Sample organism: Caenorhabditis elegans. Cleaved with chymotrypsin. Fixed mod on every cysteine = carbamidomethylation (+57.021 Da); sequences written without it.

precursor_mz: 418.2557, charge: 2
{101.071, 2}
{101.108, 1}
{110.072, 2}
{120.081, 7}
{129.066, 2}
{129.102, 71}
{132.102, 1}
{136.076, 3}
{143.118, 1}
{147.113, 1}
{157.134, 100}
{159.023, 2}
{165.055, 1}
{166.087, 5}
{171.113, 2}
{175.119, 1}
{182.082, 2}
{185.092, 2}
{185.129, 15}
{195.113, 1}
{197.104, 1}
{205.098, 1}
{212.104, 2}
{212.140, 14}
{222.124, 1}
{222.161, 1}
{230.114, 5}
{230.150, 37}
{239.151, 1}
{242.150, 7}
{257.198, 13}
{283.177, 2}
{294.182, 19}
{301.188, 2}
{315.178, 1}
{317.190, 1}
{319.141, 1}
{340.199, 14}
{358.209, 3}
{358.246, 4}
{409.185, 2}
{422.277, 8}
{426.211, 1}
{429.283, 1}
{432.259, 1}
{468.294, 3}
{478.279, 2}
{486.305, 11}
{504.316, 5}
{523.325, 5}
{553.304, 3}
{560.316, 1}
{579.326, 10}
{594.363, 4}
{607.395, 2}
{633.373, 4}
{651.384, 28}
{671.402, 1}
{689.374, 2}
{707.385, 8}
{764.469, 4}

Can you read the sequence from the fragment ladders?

For precursor m/z 418.2557 and charge 2+: neutral mass 834.497 Da.

Reading the y ions from the C-terminus, with water plus a proton (19.018) as the start:
y1 166.087: +147.069 = F
y2 294.182: +128.095 = K
y3 422.277: +128.095 = K
y4 523.325: +101.048 = T
y5 594.363: +71.038 = A
y6 651.384: +57.021 = G
y7 764.469: +113.085 = L/I
The gap from the last y ion to the whole peptide (MH+) is 71.04, which corresponds to A

b ladder (N-terminus first), start = proton (1.007):
b2 185.129: +184.122 = a gap that could be A + L/I
b3 242.150: +57.021 = G

Peptide match AIGATKKF; calc. mass 834.496 Da. The steps do not tell L from I, so the letters chosen there are not shown by the ladders.

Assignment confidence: 99%
Assigned peaks: 101.071 [int. GA-CO] | 101.108 [Imm-K] | 120.081 [Imm-F] | 129.066 [int. GA] | 143.118 [int. IG-CO] | 157.134 [a2] | 166.087 [y1] | 171.113 [int. IG] | 185.129 [b2] | 212.104 [int. GAT-H2O] | 212.140 [int. TK-H2O] | 230.114 [int. GAT] | 230.150 [int. TK] | 242.150 [b3] | 257.198 [int. KK] | 283.177 [int. ATK-H2O] | 294.182 [y2] | 301.188 [int. ATK] | 317.190 [y6-H2O++] | 358.209 [int. GATK] | 358.246 [int. TKK] | 422.277 [y3] | 429.283 [int. ATKK] | 523.325 [y4] | 594.363 [y5] | 633.373 [y6-H2O] | 651.384 [y6] | 764.469 [y7]